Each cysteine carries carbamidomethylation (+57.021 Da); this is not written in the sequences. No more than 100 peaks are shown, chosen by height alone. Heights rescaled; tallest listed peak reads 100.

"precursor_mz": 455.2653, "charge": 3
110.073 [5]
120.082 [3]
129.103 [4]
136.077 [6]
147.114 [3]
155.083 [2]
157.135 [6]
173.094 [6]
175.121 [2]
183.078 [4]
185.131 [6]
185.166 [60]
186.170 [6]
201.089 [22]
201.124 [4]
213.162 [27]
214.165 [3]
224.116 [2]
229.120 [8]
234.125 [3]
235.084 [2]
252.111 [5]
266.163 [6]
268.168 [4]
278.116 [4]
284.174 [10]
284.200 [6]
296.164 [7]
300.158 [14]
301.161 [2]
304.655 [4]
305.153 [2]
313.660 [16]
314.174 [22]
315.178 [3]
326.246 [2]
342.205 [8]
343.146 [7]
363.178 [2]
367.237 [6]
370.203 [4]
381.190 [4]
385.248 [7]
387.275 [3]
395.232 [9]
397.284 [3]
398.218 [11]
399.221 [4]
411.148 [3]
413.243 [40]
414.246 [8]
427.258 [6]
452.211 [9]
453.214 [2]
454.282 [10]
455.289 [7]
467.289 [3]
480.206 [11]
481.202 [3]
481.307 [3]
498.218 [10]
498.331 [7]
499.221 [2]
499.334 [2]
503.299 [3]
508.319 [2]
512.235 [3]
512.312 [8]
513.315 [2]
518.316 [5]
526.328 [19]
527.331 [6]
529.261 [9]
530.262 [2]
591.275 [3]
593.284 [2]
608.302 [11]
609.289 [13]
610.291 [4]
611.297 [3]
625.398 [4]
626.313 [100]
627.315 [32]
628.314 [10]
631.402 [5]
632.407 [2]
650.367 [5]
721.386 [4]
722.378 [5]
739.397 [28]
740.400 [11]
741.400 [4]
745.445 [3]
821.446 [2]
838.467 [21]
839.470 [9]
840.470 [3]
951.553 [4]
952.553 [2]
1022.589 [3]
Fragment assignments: 110.07 -> Imm-H, 129.10 -> y1-H2O, 147.11 -> y1, 157.14 -> int(AI-CO), 173.09 -> int(EA-CO), 183.08 -> int(EA-H2O), 185.13 -> int(AI), 185.17 -> a2, 186.17 -> a2 iso1, 201.09 -> int(EA), 201.12 -> int(VE-CO), 213.16 -> b2, 214.17 -> b2 iso1, 224.12 -> int(NH-CO), 229.12 -> int(VE), 252.11 -> int(NH), 266.16 -> y2-H2O, 284.17 -> y2, 284.20 -> int(AIV), 296.16 -> int(EAI-H2O), 300.16 -> int(VEA), 301.16 -> int(VEA) iso1, 313.66 -> y5 2+, 314.17 -> int(EAI), 315.18 -> int(EAI) iso1, 326.25 -> int(IVL), 342.21 -> b3, 343.15 -> int(PMN), 370.20 -> y6 2+, 381.19 -> y3-NH3, 385.25 -> a4, 395.23 -> b4-H2O, 397.28 -> int(AIVL), 398.22 -> y3, 399.22 -> y3 iso1, 413.24 -> b4, 414.25 -> b4 iso1, 480.21 -> int(PMNH), 498.33 -> a5, 499.33 -> a5 iso1, 508.32 -> b5-H2O, 512.24 -> y4-NH3, 526.33 -> b5, 527.33 -> b5 iso1, 529.26 -> y4, 530.26 -> y4 iso1, 609.29 -> y5-NH3, 610.29 -> y5-NH3 iso1, 611.30 -> y5-NH3 iso2, 625.40 -> b6, 626.31 -> y5, 627.32 -> y5 iso1, 628.31 -> y5 iso2, 722.38 -> y6-NH3, 739.40 -> y6, 740.40 -> y6 iso1, 741.40 -> y6 iso2, 821.45 -> y7-NH3, 838.47 -> y7, 839.47 -> y7 iso1, 840.47 -> y7 iso2, 951.55 -> y8, 952.55 -> y8 iso1, 1022.59 -> y9
Peptide: LVEAIVLPMNHK
Match probability: 0.99
Elemental formula: C62H106N16O16S
Theoretical neutral mass: 1362.7693 Da
Explained intensity: 81%
Bond coverage: 10 of 11
Protein match: 26S proteasome regulatory subunit 6A (PSMC3, P17980)
Position in protein: 198-209
Organism: Homo sapiens
Precursor neutral mass: 1362.774 Da
Order not fixed by the main ion series: L1-V2

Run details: This sample is of Homo sapiens origin. The fragmentation method was HCD.